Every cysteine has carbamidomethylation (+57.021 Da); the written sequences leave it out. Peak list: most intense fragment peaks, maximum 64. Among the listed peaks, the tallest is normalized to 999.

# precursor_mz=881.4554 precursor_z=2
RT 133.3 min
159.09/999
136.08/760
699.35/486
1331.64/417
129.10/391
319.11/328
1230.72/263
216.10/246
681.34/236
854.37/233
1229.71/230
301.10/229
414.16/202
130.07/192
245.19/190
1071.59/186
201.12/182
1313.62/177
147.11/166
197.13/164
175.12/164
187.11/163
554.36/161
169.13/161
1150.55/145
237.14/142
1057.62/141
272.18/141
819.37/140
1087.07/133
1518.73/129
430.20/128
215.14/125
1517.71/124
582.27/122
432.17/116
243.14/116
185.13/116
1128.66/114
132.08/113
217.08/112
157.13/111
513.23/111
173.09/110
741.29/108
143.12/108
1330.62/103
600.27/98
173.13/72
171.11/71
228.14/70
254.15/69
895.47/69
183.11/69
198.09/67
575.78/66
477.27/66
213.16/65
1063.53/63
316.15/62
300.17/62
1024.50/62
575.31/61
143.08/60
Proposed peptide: VHFDTVPVEGSYWIL
Reliability: 0.99
Modifications: none
Precursor mass error: +10.7 ppm
Bond coverage: 7 of 14
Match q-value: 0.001
From protein: Lipocalin/cytosolic fatty-acid binding domain-containing protein (NEMVEDRAFT_v1g170611, A7SH61)
Position in protein: 101-115
Species: Nematostella vectensis
Measured neutral mass: 1760.896 Da
Residues the ladder does not order: V1-H2, F3-T5, P7-V8, G10-Y12
Peak labels:
- imm. Y, 136.08
- imm. W, 159.09
- b2, 237.14
- y2, 245.19
- int. DTV, 316.15
- b11-H2O^2, 575.78
- b5-H2O, 582.27
- b5, 600.27
- b6-H2O, 681.34
- b6, 699.35
- b8, 895.47
- b9, 1024.50
- y9, 1063.53
- b11-H2O, 1150.55
- b12-H2O, 1313.62
- b12, 1331.64
- b13, 1517.71
- b13 13C, 1518.73

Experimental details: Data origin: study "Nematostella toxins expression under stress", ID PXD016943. Sample: Nematostella vectensis. The sample: material: whole polyps (3 females pooled); strain: North Carolina population; treatment: control (20 °C, normal conditions). Digested with trypsin. Precursors were fragmented using HCD; instrument: Q Exactive.